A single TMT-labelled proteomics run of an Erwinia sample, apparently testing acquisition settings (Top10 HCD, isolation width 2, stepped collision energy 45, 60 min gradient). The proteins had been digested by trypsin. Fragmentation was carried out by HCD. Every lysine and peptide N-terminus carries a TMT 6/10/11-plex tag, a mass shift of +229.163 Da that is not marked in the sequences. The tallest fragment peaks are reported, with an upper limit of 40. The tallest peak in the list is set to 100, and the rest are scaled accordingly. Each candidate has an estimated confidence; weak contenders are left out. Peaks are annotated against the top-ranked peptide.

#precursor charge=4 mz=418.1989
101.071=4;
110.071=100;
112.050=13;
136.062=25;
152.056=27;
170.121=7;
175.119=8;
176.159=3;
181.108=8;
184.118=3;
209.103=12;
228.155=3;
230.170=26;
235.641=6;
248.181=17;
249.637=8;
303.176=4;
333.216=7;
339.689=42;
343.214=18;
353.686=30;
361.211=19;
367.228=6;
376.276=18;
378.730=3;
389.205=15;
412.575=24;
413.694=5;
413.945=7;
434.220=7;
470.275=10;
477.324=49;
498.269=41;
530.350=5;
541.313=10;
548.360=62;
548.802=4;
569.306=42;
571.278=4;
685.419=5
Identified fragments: no ion series assigned
Assignment: no confident match